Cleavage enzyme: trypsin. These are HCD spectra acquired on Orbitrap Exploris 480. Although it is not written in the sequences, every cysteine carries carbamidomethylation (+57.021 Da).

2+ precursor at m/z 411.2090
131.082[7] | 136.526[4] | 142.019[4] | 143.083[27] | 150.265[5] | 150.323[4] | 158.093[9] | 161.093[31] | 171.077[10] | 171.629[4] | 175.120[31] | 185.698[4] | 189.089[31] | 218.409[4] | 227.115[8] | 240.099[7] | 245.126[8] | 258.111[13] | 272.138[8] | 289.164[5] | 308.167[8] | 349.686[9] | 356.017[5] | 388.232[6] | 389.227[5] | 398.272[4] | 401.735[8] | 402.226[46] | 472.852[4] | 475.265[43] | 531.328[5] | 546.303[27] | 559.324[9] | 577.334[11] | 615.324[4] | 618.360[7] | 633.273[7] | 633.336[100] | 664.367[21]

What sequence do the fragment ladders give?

The precursor ion at m/z 411.2090 carries charge 2+, so its neutral mass is 820.403 Da.

From the C-terminus, the y series, with water plus one proton (19.018) as its origin:
y1 175.120: +156.102 = R
y2 289.164: +114.044 = N
y3 388.232: +99.068 = V
y4 475.265: +87.033 = S
y5 546.303: +71.038 = A
y6 633.336: +87.033 = S
From the end of the y ladder to the whole peptide (MH+): 188.07 = a mass that would fit G + M, or S + T

Combined: [188.07]SASVNR. These steps give only the mass of each gap.

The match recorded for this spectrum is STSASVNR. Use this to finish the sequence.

Gap 188.07 -> ST (188.080)
Its calculated mass is 820.404 Da, and the precursor gives 820.403.

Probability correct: 99%
Fragment matches: [(158.093, "y1-NH3"), (161.093, "a2"), (171.077, "b2-H2O"), (175.120, "y1"), (189.089, "b2"), (258.111, "b3-H2O"), (272.138, "y2-NH3"), (289.164, "y2"), (308.167, "y6-H2O++"), (388.232, "y3"), (475.265, "y4"), (546.303, "y5"), (615.324, "y6-H2O"), (633.336, "y6")]